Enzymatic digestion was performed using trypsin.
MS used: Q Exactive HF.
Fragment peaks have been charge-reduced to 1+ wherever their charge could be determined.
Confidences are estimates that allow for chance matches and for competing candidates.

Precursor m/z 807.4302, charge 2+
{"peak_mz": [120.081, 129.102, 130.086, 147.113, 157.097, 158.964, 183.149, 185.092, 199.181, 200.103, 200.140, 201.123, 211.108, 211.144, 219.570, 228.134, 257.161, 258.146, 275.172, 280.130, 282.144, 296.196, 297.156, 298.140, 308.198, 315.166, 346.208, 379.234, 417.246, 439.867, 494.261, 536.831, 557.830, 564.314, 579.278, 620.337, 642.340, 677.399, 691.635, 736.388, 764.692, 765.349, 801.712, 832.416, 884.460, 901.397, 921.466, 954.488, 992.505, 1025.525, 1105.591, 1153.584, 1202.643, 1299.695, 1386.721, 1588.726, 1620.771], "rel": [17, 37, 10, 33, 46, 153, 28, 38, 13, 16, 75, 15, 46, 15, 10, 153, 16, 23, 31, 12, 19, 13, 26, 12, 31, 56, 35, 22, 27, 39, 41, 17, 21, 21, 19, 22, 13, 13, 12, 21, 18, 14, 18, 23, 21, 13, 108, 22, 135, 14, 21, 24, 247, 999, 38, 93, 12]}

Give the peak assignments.
147.11 = y(1) +K, 275.17 = y(2) +Q, 346.21 = y(3) +A, 417.25 = y(4) +A, 564.31 = y(5) +F, 677.40 = y(6) +L, 921.47 = y(8) +N[Deamidated]E, 992.51 = y(9) +A, 1105.59 = y(10) +I, 1202.64 = y(11) +P, 1299.70 = y(12) +P, 1386.72 = y(13) +S, 228.13 = b(2) +NL, 315.17 = b(3) +S, 129.10 = y(1)-H2O, 130.09 = y(1)-NH3, 257.16 = y(2)-H2O, 258.15 = y(2)-NH3, 211.11 = b(2)-NH3, 297.16 = b(3)-H2O, 298.14 = b(3)-NH3, 200.14 = a(2), 157.10 = SP-CO internal, 183.15 = PI-CO internal, 185.09 = SP internal, 200.10 = AQ internal, 201.12 = LS internal, 211.14 = PI internal, 282.14 = SPP internal, 308.20 = PPI internal, 379.23 = PPIA internal, 494.26 = PPIAN[Deamidated] internal, 120.08 = imm. F

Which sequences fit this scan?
{"NLSPPIAN[Deamidated]ELFAAQK": 0.95}

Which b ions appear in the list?
b2 and b3.

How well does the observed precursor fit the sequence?
By calculation the m/z is 807.4303, which means an error of -0.1 ppm.

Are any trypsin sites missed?
None present.

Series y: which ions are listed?
y1, y2, y3, y4, y5, y6, y8, y9, y10, y11, y12 and y13.